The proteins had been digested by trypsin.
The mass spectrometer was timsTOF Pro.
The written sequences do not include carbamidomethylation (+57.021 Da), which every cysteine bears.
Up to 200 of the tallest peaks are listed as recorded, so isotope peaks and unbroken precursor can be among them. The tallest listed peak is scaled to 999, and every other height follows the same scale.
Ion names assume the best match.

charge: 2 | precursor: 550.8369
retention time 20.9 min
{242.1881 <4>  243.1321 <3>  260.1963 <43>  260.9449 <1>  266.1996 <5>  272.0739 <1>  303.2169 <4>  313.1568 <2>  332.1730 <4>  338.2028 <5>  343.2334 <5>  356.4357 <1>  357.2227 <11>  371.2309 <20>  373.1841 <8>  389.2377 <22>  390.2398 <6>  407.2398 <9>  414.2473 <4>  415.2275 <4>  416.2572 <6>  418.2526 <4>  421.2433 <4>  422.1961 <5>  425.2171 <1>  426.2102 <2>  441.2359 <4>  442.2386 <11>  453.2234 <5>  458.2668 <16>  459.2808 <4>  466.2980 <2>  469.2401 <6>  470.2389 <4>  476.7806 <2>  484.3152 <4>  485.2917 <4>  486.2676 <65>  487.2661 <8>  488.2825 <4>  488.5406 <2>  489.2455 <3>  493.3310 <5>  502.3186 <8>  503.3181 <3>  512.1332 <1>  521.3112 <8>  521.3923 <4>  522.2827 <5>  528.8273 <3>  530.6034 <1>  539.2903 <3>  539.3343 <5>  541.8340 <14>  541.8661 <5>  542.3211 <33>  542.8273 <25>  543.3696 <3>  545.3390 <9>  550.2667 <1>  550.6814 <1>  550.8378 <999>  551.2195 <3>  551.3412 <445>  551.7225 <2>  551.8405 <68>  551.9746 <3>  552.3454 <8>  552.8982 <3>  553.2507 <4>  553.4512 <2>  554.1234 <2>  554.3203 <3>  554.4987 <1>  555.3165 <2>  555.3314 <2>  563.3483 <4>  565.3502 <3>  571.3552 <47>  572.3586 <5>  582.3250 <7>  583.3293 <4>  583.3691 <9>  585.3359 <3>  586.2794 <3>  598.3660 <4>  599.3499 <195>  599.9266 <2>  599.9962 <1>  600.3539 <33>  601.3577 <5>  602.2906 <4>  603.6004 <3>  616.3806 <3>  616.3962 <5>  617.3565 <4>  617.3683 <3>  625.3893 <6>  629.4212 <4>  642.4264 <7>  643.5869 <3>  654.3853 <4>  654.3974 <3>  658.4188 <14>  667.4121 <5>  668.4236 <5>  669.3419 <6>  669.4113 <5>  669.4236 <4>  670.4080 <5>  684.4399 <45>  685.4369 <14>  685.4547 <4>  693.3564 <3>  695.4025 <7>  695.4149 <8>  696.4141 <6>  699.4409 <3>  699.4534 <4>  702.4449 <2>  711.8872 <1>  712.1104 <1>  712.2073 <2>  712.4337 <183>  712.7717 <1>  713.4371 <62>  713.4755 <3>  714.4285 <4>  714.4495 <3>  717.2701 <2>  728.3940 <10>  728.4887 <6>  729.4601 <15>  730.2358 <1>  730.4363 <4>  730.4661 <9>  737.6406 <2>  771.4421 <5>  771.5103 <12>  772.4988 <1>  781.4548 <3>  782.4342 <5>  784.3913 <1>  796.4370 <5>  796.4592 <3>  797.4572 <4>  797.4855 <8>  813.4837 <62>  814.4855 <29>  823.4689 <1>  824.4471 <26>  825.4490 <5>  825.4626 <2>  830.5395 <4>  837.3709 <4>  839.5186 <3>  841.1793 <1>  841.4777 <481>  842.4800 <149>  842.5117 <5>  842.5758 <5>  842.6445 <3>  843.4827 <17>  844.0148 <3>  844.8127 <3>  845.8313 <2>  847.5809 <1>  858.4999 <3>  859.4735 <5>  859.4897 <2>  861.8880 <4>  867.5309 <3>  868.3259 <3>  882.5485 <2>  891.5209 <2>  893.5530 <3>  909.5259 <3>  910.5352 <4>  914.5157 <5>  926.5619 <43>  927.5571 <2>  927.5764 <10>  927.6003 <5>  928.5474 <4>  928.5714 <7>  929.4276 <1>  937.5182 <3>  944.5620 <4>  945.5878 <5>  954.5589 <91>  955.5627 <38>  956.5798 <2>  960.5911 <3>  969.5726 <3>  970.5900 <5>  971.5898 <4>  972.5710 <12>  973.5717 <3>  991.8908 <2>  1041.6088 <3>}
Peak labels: 242.1881: y2-H2O, 243.1321: int LE, 260.1963: y2, 371.2309: y3-H2O, 373.1841: b3, 389.2377: y3, 390.2398: y3 isotope, 421.2433: b7++, 469.2401: b4-NH3, 470.2389: b4-NH3 isotope, 484.3152: y4-H2O, 485.2917: y4-NH3, 486.2676: b4, 487.2661: b4 isotope, 502.3186: y4, 503.3181: y4 isotope, 541.8340: precursor-H2O++, 542.3211: precursor-NH3++, 542.8273: precursor-NH3++ isotope, 550.8378: precursor++, 551.3412: precursor++ isotope, 551.8405: precursor++ 2nd isotope, 552.3454: precursor++ 3rd isotope, 571.3552: a5, 572.3586: a5 isotope, 582.3250: b5-NH3, 583.3293: b5-NH3 isotope, 599.3499: b5, 600.3539: b5 isotope, 601.3577: b5 2nd isotope, 684.4399: a6, 685.4369: a6 isotope, 695.4025: b6-NH3, 712.4337: b6, 713.4371: b6 isotope, 728.4887: y6, 813.4837: a7, 814.4855: a7 isotope, 823.4689: b7-H2O, 824.4471: b7-NH3, 825.4490: b7-NH3 isotope, 841.4777: b7, 842.4800: b7 isotope, 926.5619: y8-H2O, 927.5571: y8-H2O isotope, 944.5620: y8, 954.5589: b8, 955.5627: b8 isotope
Peptide candidates:
1. RDTLLLELK - 90%
Elemental formula: C49H89N13O15
Explained intensity: 84%
Cleavages seen: 7 of 8
Observed mass: 1099.659 Da
Residues the ladder does not order: D2-T3